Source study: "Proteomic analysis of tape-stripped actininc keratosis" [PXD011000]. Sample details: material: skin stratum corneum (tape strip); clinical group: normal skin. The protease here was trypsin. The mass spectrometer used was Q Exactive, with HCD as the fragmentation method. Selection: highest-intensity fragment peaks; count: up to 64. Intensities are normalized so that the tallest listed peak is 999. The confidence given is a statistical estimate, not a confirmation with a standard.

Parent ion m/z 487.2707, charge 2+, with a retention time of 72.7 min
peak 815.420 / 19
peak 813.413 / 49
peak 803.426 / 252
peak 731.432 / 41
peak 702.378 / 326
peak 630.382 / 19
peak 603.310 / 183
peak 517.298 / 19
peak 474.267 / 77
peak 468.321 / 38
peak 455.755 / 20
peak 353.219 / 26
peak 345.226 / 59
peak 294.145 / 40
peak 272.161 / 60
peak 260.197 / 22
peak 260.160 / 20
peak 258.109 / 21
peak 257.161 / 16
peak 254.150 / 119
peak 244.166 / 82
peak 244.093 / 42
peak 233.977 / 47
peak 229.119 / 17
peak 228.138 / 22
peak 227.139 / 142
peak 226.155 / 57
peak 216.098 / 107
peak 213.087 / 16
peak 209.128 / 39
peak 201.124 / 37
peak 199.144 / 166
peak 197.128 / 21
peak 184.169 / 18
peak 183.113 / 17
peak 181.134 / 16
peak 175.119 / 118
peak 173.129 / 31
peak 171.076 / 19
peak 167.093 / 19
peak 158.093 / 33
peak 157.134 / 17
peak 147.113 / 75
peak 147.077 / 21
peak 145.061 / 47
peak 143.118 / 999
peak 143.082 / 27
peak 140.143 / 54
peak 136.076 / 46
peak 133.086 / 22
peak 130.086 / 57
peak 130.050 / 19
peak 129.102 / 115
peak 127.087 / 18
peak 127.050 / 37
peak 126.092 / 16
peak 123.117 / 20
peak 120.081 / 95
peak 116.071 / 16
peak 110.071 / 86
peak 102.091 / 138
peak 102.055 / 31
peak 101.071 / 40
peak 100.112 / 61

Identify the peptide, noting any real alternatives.
[Carbamidomethyl]-LTVEEAVR
Probability correct: 0.85
Other candidates: n/a

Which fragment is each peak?
102.055 -> imm. E | 143.118 -> a(1) | 158.093 -> y(1)-NH3 | 173.129 -> internal TV-CO | 175.119 -> y(1) | 183.113 -> internal TV-H2O | 201.124 -> internal TV | 229.119 -> internal VE | 244.166 -> a(2) | 254.150 -> b(2)-H2O | 257.161 -> y(2)-NH3 | 272.161 -> b(2) | 345.226 -> y(3) | 353.219 -> b(3)-H2O | 474.267 -> y(4) | 603.310 -> y(5) | 702.378 -> y(6) | 803.426 -> y(7)

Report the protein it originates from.
Plectin (PLEC, Q15149), residues 4122 to 4129; the same sequence is also encoded elsewhere (other genes: 1).

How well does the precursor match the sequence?
The m/z calculates to 487.2693, so the error is +2.9 ppm.

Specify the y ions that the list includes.
y1, y3, y4, y5, y6 and y7.